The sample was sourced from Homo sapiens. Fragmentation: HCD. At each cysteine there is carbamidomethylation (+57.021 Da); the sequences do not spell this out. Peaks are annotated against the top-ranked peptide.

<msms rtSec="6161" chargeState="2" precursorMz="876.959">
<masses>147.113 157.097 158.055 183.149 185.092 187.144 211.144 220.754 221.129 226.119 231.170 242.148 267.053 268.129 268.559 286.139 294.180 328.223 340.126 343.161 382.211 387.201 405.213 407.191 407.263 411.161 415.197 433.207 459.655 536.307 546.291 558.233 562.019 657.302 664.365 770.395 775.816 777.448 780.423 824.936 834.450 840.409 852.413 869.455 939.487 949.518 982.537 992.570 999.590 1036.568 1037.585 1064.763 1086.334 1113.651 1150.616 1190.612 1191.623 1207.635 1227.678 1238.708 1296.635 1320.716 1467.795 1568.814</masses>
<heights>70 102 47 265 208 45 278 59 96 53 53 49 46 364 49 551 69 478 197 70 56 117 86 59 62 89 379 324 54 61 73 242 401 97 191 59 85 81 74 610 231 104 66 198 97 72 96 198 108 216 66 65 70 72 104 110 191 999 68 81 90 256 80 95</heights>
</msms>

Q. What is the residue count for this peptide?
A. Residues: 16.

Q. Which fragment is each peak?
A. 1207.635 y11+; 286.139 b3+; 415.197 b4-H2O+; 268.129 b3-H2O+; 433.207 b4+; 1320.716 y12+; 1036.568 y9+; 185.092 b2+; 664.365 y5+; 1190.612 y11-NH3+; 1150.616 y10+; 157.097 a2+; 1568.814 y14+; 405.213 a4+; 777.448 y6+; 1467.795 y13+; 546.291 b5+; 147.113 y1+; 294.180 y2+; 407.263 y3+; 536.307 y4+; 242.148 int. IQ

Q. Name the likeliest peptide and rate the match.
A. {"[Acetyl]-AATFIGNSTAIQELFK": "secure, 99%"}